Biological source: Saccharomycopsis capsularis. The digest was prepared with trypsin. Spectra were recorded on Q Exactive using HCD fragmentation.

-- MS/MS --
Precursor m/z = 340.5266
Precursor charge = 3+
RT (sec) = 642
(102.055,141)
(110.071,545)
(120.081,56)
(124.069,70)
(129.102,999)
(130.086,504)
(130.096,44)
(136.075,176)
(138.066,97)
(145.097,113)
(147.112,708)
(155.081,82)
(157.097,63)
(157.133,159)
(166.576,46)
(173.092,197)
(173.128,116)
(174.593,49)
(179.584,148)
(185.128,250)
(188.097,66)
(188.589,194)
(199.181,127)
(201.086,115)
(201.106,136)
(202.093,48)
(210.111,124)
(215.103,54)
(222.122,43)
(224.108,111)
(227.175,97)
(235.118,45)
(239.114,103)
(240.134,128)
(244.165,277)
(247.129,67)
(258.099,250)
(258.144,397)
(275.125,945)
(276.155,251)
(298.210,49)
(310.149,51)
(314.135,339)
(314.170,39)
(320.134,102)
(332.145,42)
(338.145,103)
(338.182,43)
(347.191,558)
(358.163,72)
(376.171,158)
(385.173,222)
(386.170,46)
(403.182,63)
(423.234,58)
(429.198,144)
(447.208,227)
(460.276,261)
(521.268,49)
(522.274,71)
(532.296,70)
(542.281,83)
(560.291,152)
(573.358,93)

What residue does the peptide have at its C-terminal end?
Lysine (K)

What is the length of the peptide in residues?
The peptide has 9 residues.

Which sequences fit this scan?
HHTALLAEK
Assignment confidence: 0.99

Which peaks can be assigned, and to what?
mz,ion
102.055,imm(E)
110.071,imm(H)
129.102,y_1-H2O
130.086,y_1-NH3
138.066,b_2++
145.097,TA-CO internal
147.112,y_1
155.081,TA-H2O internal
157.133,AL-CO internal
173.092,TA internal
179.584,b_3-H2O++
185.128,AL internal
188.589,b_3++
199.181,LL-CO internal
201.086,AE internal
215.103,b_4-H2O++
224.108,b_4++
227.175,LL internal
239.114,HT internal
247.129,a_2
258.144,y_2-H2O
275.125,b_2
276.155,y_2
298.210,ALL internal
310.149,HTA internal
314.170,LAE internal
347.191,y_3
358.163,b_3-H2O
376.171,b_3
423.234,HTAL internal
429.198,b_4-H2O
447.208,b_4
460.276,y_4
532.296,a_5
542.281,b_5-H2O
560.291,b_5
573.358,y_5

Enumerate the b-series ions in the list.
b2, b3, b4 and b5.

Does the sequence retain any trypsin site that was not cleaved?
No missed sites.

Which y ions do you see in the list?
y1, y2, y3, y4 and y5.

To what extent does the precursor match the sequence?
The deviation from the calculated m/z of 340.5259 is +2.0 ppm.